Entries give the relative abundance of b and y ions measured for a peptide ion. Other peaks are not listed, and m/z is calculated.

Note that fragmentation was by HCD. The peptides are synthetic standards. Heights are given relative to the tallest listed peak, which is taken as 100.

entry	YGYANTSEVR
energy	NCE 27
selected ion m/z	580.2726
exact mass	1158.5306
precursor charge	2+
mz | intensity | Ion
175.119 | 9 | y1
221.092 | 34 | b2
274.187 | 16 | y2
353.180 | 1 | y6^2
384.155 | 47 | b3
403.230 | 8 | y3
455.193 | 13 | b4
470.230 | 28 | y8^2
490.262 | 35 | y4
498.741 | 3 | y9^2
569.235 | 5 | b5
591.310 | 39 | y5
670.283 | 3 | b6
705.353 | 91 | y6
776.390 | 100 | y7
886.358 | 1 | b8
939.453 | 31 | y8
996.474 | 46 | y9

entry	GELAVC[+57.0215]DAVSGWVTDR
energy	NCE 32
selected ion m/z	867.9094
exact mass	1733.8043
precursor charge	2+
mz | intensity | Ion
175.119 | 30 | y1
187.071 | 22 | b2
290.146 | 4 | y2
300.155 | 61 | b3
371.193 | 41 | b4
391.194 | 17 | y3
470.261 | 9 | b5
490.262 | 14 | y4
630.292 | 2 | b6
633.283 | 1 | y11^2
676.341 | 7 | y5
733.363 | 28 | y6
745.319 | 2 | b7
816.356 | 3 | b8
820.395 | 68 | y7
915.424 | 2 | b9
919.463 | 29 | y8
990.500 | 36 | y9
1105.527 | 36 | y10
1265.558 | 100 | y11
1364.626 | 36 | y12
1435.663 | 15 | y13
1548.748 | 2 | y14

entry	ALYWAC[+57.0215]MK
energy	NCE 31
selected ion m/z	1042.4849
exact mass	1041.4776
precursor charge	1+
mz | intensity | Ion
147.113 | 3 | y1
185.128 | 4 | b2
278.153 | 9 | y2
348.192 | 33 | b3
438.184 | 100 | y3
509.221 | 91 | y4
534.271 | 27 | b4
605.308 | 39 | b5
695.300 | 70 | y5
765.339 | 34 | b6
858.364 | 51 | y6
896.379 | 13 | b7
971.448 | 5 | y7

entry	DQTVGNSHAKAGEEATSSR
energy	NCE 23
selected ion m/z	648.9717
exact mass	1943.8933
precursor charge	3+
mz | intensity | Ion
244.093 | 50 | b2
345.140 | 12 | b3
751.353 | 75 | y15^2
800.887 | 50 | y16^2
851.411 | 100 | y17^2

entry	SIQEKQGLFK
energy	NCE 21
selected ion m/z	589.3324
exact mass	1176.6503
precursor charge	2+
mz | intensity | Ion
147.113 | 19 | y1
201.123 | 27 | b2
294.181 | 22 | y2
329.182 | 15 | b3
458.225 | 16 | b4
464.287 | 10 | y4
489.274 | 100 | y8^2
516.280 | 2 | b9^2
545.816 | 9 | y9^2
586.320 | 4 | b5
592.345 | 21 | y5
714.378 | 5 | b6
720.440 | 18 | y6
771.400 | 3 | b7
849.483 | 33 | y7
884.484 | 16 | b8
977.541 | 40 | y8
1031.552 | 13 | b9

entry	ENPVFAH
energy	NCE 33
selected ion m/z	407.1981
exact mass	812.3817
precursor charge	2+
mz | intensity | Ion
156.077 | 100 | y1
227.114 | 32 | y2
244.093 | 5 | b2
285.655 | 29 | y5^2
374.182 | 37 | y3
473.251 | 20 | y4
570.303 | 24 | y5

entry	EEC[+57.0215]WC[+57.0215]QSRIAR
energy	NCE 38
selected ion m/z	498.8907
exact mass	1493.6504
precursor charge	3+
mz | intensity | Ion
175.119 | 27 | y1
246.156 | 7 | y2
258.174 | 1 | y4^2
259.092 | 1 | b2
301.690 | 9 | y5^2
359.240 | 7 | y3
365.720 | 16 | y6^2
445.735 | 100 | y7^2
538.775 | 69 | y8^2
602.373 | 1 | y5
618.790 | 49 | y9^2
683.311 | 5 | y10^2
890.463 | 2 | y7

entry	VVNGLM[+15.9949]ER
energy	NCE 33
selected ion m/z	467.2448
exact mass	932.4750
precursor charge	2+
mz | intensity | Ion
175.119 | 60 | y1
199.144 | 39 | b2
304.162 | 9 | y2
451.197 | 15 | y3
621.302 | 35 | y5
735.345 | 100 | y6
759.371 | 8 | b7
834.414 | 13 | y7